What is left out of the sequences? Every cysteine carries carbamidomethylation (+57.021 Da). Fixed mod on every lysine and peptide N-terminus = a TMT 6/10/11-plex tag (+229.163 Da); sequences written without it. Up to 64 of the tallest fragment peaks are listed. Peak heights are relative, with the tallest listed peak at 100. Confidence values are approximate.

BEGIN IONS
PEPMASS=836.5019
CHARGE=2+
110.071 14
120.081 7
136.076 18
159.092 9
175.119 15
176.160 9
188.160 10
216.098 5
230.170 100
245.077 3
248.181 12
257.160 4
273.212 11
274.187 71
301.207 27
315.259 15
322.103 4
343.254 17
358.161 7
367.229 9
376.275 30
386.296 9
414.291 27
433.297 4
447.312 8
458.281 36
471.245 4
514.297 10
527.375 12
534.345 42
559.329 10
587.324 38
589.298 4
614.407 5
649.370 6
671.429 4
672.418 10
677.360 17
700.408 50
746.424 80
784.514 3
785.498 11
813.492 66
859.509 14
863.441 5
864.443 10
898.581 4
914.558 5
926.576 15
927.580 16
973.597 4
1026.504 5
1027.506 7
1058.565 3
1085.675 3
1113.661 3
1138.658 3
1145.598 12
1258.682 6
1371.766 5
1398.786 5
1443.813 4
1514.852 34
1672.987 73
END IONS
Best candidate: IDELLIPDSAK
Reliability: 99%
Modified residues: only the fixed ones
Calculated mass: 1670.9860 Da
Precursor error: +1.9 ppm
Intensity explained: 53%
Bonds covered: 10 of 10
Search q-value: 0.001
Source protein: Transforming growth factor-beta-induced protein ig-h3 (TGFBI, Q15582)
Residues: 367-377
Precursor neutral mass: 1670.989 Da
Residues whose order the peaks leave open: none
Annotated peaks: y(1) +K = 376.275 | y(2) +A = 447.312 | y(3) +S = 534.345 | y(4) +D = 649.370 | y(5) +P = 746.424 | y(6) +I = 859.509 | y(8) +LL = 1085.675 | b(1) +I = 343.254 | b(2) +D = 458.281 | b(3) +E = 587.324 | b(4) +L = 700.408 | b(5) +L = 813.492 | b(6) +I = 926.576 | b(8) +PD = 1138.658 | a(1) = 315.259 | a(3) = 559.329 | a(5) = 785.498 | a(6) = 898.581 | internal DEL = 358.161 | internal DELL = 471.245 | whole tag = 230.170 | b(6) 13C = 927.580

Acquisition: The sample material stems from Homo sapiens. Enzyme: trypsin. MS/MS acquired on Q Exactive HF-X. The peak lists were processed by MaxQuant, which moves fragments of known charge to their 1+ m/z.